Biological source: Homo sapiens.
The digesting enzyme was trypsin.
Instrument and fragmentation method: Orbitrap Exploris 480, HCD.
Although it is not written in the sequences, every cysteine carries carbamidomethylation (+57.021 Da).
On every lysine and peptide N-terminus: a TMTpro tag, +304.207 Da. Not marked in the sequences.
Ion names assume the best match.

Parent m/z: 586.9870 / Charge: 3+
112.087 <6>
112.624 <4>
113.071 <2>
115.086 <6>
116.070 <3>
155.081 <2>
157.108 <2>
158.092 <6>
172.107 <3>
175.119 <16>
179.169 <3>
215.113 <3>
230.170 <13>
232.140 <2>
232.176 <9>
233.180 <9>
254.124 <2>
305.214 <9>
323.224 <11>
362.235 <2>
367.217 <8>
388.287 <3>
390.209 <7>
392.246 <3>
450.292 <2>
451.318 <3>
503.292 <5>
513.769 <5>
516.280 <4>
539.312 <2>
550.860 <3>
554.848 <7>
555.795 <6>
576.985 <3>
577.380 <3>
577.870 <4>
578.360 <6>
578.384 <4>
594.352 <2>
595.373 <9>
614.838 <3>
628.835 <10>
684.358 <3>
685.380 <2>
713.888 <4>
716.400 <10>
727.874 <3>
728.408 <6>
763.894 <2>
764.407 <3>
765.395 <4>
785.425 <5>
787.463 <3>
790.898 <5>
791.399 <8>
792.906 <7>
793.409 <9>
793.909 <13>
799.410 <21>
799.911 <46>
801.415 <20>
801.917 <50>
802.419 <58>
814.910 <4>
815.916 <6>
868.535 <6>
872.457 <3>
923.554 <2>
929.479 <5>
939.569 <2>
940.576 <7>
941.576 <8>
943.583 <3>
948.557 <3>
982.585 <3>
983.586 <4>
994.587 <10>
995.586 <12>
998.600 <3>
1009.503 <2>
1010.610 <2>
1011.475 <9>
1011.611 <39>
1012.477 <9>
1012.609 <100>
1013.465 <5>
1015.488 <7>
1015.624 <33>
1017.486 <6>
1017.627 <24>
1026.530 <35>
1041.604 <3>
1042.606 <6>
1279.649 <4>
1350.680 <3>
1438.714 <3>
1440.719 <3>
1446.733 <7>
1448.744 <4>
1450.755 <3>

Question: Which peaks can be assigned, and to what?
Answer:
1026.530 y(11)
175.119 y(1)
716.400 b(5)-NH3
628.835 b(11)^2
305.214 intact tag
367.217 b(5)^2
390.209 y(4)
728.408 y(7)
158.092 y(1)-NH3
112.087 R-NH3 immonium
555.795 b(10)-H2O^2
785.425 y(8)
513.769 y(11)^2
929.479 y(10)
503.292 y(5)
516.280 b(9)^2
1279.649 y(14)-NH3
713.888 b(13)^2
1350.680 y(15)-NH3
215.113 y(2)-NH3
684.358 y(15)^2
392.246 b(1)
764.407 b(14)^2
872.457 y(9)
685.380 b(12)^2
157.108 y(1)-H2O
232.140 y(2)
1009.503 y(11)-NH3

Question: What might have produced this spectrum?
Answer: SAGGRPGSGPQLGTGR
Assignment confidence: confident, 99%

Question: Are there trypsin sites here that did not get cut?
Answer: Zero.

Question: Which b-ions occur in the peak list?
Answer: b1, b5, b9, b11, b12, b13 and b14.

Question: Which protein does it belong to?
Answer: PDZ domain-containing protein GIPC1 (GIPC1, O14908), residues 225 to 240.

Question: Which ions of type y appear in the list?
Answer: y1, y2, y4, y5, y7, y8, y9, y10, y11 and y15.